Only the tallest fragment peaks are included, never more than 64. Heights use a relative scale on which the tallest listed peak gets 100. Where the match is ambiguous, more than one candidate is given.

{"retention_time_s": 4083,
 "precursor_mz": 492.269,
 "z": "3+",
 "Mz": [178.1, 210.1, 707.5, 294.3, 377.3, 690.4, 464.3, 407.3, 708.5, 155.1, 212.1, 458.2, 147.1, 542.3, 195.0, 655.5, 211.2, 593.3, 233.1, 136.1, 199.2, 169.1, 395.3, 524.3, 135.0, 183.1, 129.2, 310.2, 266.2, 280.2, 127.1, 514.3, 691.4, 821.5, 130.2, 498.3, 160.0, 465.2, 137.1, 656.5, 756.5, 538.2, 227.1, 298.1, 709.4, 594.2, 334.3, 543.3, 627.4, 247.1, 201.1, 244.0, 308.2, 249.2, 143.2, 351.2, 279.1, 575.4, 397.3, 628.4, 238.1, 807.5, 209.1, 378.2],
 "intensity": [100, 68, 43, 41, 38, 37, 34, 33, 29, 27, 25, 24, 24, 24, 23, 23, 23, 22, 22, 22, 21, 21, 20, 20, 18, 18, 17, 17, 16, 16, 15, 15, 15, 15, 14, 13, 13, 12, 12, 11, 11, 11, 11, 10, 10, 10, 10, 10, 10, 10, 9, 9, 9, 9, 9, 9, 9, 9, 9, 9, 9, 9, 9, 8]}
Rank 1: IPPVTFINEGPYK
Certainty: very high, 99%
Elemental formula: C71H107N15O19
Calculated mass: 1473.7868 Da
Explained intensity: 24%
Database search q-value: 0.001
Residues whose order the peaks leave open: I1-P3, V4-F6, G10-P11
Annotation:
147.1: y1
310.2: y2
464.3: y4
593.3: y5
707.5: y6
308.2: b3
655.5: b6
129.2: y1-H2O
183.1: a2
407.3: y3 or b4
136.1: Y immonium
465.2: y4 13C
594.2: y5 13C
656.5: b6 13C

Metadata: Proteolysis: trypsin. Fragment ions were generated by HCD. Low-resolution MS/MS; allow 0.5 m/z on fragment masses.